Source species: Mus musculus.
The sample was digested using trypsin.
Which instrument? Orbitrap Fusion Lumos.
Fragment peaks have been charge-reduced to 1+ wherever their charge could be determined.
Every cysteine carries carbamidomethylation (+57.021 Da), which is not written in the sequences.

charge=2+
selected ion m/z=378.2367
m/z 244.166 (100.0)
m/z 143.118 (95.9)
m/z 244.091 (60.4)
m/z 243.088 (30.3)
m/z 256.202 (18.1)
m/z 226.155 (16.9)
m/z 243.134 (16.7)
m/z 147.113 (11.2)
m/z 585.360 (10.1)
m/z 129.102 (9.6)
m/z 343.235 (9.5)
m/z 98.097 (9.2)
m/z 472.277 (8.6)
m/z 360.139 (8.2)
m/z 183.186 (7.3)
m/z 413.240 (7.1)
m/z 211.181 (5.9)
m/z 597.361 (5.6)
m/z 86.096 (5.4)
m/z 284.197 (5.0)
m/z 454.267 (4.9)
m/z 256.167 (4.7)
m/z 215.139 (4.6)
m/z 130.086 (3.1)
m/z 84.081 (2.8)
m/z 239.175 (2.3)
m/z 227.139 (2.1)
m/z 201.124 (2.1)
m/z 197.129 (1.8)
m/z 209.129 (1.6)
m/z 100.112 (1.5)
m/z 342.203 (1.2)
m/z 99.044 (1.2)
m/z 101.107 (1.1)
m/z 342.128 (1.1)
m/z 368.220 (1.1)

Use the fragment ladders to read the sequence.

Precursor m/z = 378.2367, charge = 2+, neutral mass = 754.459 Da.

y series, read from the C-terminus, starting from water plus a proton (19.018):
y1 147.113: +128.095 = K
y2 244.166: +97.053 = P
y3 343.235: +99.069 = V
y4 472.277: +129.042 = E
y5 585.360: +113.083 = L/I
Last y ion to MH+: 170.11 = a gap that may be A + V, or G + L/I (this step gives no order)

Reading the b ions from the N-terminus, with a proton (1.007) as the start:
b ion 284.197: +283.190 = a gap of unknown composition
b ion 413.240: +129.043 = E
From the final b ion to the whole peptide (MH+ minus water): 324.22 = a gap of unknown composition

Partial sequence: [gap 170.11]LEVPK. L stands for leucine or isoleucine, which have the same mass.

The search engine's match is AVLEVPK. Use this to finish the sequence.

Gap 170.11 -> AV (170.106)
The peptide's calculated mass is 754.459 Da.

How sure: 0.99
Marked peaks: 84.081 = imm(K-NH3), 86.096 = imm(L/I), 101.107 = imm(K), 129.102 = y1-H2O, 130.086 = y1-NH3, 143.118 = a2, 147.113 = y1, 197.129 = internal-VP, 215.139 = internal-LE-CO, 226.155 = y2-H2O, 227.139 = y2-NH3, 243.134 = internal-LE, 244.166 = y2, 256.202 = a3, 284.197 = b3, 342.203 = internal-VLE, 343.235 = y3, 413.240 = b4, 454.267 = y4-H2O, 472.277 = y4, 585.360 = y5